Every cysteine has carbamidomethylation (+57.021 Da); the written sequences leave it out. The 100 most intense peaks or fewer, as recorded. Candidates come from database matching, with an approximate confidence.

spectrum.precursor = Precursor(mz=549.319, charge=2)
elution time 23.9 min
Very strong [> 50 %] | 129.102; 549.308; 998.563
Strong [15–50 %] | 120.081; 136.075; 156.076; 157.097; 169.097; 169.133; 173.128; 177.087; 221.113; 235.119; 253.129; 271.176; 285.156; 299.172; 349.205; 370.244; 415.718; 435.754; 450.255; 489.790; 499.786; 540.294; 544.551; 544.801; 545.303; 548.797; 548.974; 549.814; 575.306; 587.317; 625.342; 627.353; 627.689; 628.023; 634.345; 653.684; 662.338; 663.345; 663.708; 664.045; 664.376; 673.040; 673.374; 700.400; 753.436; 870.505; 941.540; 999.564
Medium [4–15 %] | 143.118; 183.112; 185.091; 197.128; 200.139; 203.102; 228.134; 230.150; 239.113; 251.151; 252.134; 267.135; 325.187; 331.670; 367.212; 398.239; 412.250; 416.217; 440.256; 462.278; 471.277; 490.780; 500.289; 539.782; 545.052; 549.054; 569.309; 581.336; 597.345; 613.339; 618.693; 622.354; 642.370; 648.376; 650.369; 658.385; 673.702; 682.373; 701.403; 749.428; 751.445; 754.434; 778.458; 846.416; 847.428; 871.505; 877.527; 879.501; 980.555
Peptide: VGAGIIHTKTT, high
Modifications: none
Molecular formula: C48H84N14O15
Theoretical neutral mass: 1096.6241 Da
Explained intensity: 35%
Bond coverage: 10 of 10
Protein match: AP-2 complex subunit alpha-2 (AP2A2, O94973)
Residues: 889-899
Organism: Homo sapiens
Neutral mass: 1096.623 Da
Residues whose order the peaks leave open: none
Peaks accounted for: 129.102 a2+; 157.097 b2+; 200.139 a3+; 203.102 y2-H2O+; 221.113 y2+; 228.134 b3+; 285.156 b4+; 299.172 GAGI internal; 349.205 y3+; 370.244 a5+; 398.239 b5+; 435.754 y8++; 450.255 y4+; 471.277 y9++; 489.790 b10++; 490.780 y10-H2O++; 499.786 y10++; 500.289 y10++ isotope; 569.309 y5-H2O+; 587.317 y5+; 648.376 b7+; 700.400 y6+; 701.403 y6+ isotope; 749.428 b8+; 870.505 y8+; 871.505 y8+ isotope; 877.527 b9+; 941.540 y9+; 980.555 y10-H2O+; 998.563 y10+; 999.564 y10+ isotope

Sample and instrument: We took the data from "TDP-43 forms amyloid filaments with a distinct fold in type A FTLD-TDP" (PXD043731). The sample derives from Homo sapiens. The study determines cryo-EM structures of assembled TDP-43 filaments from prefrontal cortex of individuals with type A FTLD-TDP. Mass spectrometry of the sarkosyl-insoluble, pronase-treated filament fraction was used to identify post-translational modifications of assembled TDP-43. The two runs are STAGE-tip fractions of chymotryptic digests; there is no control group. Sarkosyl-insoluble, pronase-treated TDP-43 filaments dissolved in HFIP, reduced, alkylated, chymotrypsin-digested, STAGE-tip fractionated; nanoLC C18 (HSS T3) on Orbitrap Eclipse, DDA HCD MS2. The digesting enzyme was chymotrypsin. Which instrument and fragmentation? Orbitrap Eclipse and HCD.